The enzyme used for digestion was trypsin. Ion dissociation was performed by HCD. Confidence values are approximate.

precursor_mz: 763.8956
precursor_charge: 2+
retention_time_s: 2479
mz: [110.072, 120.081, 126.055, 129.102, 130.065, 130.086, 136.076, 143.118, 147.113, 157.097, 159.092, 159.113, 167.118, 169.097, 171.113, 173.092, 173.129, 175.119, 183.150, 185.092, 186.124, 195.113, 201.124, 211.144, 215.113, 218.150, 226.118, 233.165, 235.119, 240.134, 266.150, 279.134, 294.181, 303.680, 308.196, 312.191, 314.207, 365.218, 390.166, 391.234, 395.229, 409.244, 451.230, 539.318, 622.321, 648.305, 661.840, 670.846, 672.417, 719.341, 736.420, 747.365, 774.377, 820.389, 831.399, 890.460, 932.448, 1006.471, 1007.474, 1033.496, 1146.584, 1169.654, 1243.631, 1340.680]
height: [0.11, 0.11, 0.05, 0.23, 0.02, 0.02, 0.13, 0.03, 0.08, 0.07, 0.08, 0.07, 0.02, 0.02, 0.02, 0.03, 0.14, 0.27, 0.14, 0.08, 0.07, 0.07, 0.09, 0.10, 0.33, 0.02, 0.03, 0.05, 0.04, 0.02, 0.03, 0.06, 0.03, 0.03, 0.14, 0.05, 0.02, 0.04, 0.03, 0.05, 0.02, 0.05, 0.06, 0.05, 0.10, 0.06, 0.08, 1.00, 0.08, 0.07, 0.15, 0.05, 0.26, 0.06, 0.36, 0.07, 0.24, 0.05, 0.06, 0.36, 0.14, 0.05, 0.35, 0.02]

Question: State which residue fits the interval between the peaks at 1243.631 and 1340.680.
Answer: Subtraction gives 97.049, which matches the residue mass of proline (P) (97.053).

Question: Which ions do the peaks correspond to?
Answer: 120.081 -> imm. F, 157.097 -> int. SP-28, 159.113 -> a2, 167.118 -> int. PP-28, 169.097 -> b2-18, 175.119 -> y1, 183.150 -> int. PL-28, 185.092 -> int. SP, 195.113 -> int. PP, 211.144 -> int. PL, 266.150 -> b3-18, 294.181 -> int. PLT-18, 308.196 -> int. PPL, 312.191 -> int. PLT, 395.229 -> int. SPPL, 409.244 -> int. PPLT, 451.230 -> y3, 622.321 -> y11^2+, 661.840 -> y12-18^2+, 670.846 -> y12^2+, 774.377 -> y6, 831.399 -> y7, 932.448 -> y8, 1033.496 -> y9, 1146.584 -> y10, 1243.631 -> y11, 1340.680 -> y12

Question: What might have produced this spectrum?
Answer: VSPPLTTGPPEFER
Probability correct: 99%
Other possibilities: -

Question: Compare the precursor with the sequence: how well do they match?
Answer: The calculated value is m/z 763.8961, and the resulting error is -0.7 ppm.

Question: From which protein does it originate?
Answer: Leukotriene C4 synthase (LTC4S, Q16873, Homo sapiens), residues 35 to 48.

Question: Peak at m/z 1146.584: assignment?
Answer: Ion: y10. m/z: 1146.584. Corresponds to the last 10 residues (LTTGPPEFER), charge 1+.